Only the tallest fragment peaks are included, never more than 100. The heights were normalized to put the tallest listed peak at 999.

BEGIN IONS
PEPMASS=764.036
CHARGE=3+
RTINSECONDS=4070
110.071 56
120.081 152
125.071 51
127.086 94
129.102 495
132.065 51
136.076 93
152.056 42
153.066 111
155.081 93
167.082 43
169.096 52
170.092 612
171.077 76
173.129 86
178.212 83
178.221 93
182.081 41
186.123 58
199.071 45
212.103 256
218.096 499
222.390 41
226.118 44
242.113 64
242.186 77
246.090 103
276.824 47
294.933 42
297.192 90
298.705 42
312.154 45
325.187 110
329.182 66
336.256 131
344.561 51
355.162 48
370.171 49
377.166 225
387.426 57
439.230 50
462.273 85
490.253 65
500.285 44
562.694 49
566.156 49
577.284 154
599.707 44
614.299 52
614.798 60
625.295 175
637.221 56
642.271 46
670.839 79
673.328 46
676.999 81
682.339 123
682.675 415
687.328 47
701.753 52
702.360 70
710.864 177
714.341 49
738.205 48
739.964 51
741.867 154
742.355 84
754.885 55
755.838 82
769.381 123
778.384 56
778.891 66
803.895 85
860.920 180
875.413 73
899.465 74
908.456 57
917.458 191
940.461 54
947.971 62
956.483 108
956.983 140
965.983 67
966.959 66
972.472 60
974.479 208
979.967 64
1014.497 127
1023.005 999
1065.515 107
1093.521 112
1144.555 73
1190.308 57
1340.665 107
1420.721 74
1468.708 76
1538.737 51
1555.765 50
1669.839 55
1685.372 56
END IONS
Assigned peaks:
immonium F: 120.081
a2: 218.096
b2: 246.090
PNL internal: 325.187
IQS internal: 329.182
y3: 377.166
PNLN internal: 439.230
y4: 490.253
y5: 577.284
PNLNAD internal: 625.295
y18+++: 682.339
y6-H2O: 687.328
y12++: 710.864
y14++: 803.895
y15++: 860.920
y16-H2O++: 908.456
y16++: 917.458
y17++: 974.479
y18-NH3++: 1014.497
y18++: 1023.005
y12: 1420.721
Assignment: NMPNLNADQRNGFIQSLKDD
Certainty: 0.90
PTMs: none
Calculated mass: 2289.0808 Da
Explained intensity: 36%
Cleavages seen: 9 of 19
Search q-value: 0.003
Protein: Immunoglobulin G-binding protein A (spa, P38507)
Organism: Staphylococcus aureus

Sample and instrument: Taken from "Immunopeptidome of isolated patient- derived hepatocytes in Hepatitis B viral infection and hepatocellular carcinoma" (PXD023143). Organism(s): Homo sapiens. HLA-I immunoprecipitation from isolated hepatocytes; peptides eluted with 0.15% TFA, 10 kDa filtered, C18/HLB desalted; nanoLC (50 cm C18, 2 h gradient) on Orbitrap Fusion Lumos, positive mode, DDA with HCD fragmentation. Recorded for this sample: extract: HLA-I bound peptides (immunoprecipitation). Data were acquired on peptides that had not been treated with a protease. For these measurements the instrument was Orbitrap Fusion Lumos and fragmentation was done by HCD.